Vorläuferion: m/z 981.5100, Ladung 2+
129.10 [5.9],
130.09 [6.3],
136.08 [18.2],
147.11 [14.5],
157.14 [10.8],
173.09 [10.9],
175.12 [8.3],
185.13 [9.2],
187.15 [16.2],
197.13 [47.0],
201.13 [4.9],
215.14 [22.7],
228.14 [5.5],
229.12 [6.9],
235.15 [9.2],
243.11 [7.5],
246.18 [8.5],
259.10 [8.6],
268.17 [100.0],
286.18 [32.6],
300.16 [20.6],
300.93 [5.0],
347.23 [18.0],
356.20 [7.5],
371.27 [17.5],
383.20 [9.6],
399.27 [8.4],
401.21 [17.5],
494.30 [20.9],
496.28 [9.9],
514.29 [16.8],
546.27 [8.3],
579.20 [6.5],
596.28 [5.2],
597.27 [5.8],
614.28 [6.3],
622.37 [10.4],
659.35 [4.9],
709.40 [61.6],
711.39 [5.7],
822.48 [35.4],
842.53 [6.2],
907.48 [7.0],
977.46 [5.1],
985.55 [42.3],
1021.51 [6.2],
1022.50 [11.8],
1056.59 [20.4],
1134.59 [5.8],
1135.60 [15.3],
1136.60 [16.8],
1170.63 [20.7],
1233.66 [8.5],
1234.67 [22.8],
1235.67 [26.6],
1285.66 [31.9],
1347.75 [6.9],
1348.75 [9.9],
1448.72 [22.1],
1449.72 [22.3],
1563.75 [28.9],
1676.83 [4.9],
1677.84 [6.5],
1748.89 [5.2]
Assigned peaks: 129.10 -> y1-H2O; 130.09 -> y1-NH3; 136.08 -> Y immonium; 147.11 -> y1; 157.14 -> internal-AL-CO; 173.09 -> internal-TA; 185.13 -> internal-AL; 187.15 -> a2; 197.13 -> b2-H2O; 201.13 -> internal-IS; 215.14 -> b2; 229.12 -> internal-LD; 246.18 -> y2; 268.17 -> b3-H2O; 286.18 -> b3; 300.16 -> internal-ALD; 347.23 -> y3; 371.27 -> a4; 399.27 -> b4; 401.21 -> internal-TALD; 494.30 -> y4; 496.28 -> b5-H2O; 514.29 -> b5; 622.37 -> y5; 659.35 -> b6-H2O; 709.40 -> y6; 822.48 -> y7; 977.46 -> b9; 985.55 -> y8; 1056.59 -> y9; 1170.63 -> y10; 1285.66 -> y11; 1448.72 -> y12; 1449.72 -> y12 iso1; 1563.75 -> y13; 1676.83 -> y14; 1677.84 -> y14 iso1
What it could be: {"LTALDYDNAYISQFTVK": "very strong"}
Chemical formula: C90H136N20O29
Bond coverage: 15 of 16
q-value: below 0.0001
Precursor neutral mass: 1961.005 Da

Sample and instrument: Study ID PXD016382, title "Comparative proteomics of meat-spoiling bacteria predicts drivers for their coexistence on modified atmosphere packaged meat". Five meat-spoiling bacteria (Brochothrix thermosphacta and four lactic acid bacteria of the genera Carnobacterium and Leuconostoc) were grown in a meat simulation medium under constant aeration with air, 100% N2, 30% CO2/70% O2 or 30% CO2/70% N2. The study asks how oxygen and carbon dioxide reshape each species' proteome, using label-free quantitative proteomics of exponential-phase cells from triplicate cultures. Digest: trypsin. For these measurements the instrument was Q Exactive HF-X and fragmentation was done by HCD.